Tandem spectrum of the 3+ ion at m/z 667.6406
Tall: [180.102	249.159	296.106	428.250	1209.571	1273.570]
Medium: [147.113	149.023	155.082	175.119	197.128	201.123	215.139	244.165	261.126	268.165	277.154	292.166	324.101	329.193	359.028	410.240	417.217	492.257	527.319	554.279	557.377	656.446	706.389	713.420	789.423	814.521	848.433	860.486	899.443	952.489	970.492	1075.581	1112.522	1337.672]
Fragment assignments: y1 +R = 175.119, y3 +GP = 329.193, y4 +Y = 492.257, y6 +TL = 706.389, y10 = 1273.570, b2 +IY = 277.154, y7-CH4SO = 789.423, y8-CH4SO = 952.489, y9-CH4SO = 1112.522, y10-CH4SO = 1209.571, y11-CH4SO = 1337.672, a2 = 249.159
Match: IYC[Carbamidomethyl]YKPC[Carbamidomethyl]YM[Oxidation]TLYGPR
Est. probability: 0.90
Intensity explained: 45%
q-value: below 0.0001
From protein: Cysteine-rich protein 1 (c1627_g1_i1, A0A146MJF6)
Residues: 49-63
Species: Schistosoma mansoni
Observed mass: 1999.900 Da
Residues the ladder does not order: I1-Y2, C3-K5, P6-M9, T10-L11, G13-P14

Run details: Species: Schistosoma mansoni. The sample: material: male posterior third (back end); time: adult, 45 days after mouse infection; sex: male. Digestion of the proteins employed trypsin.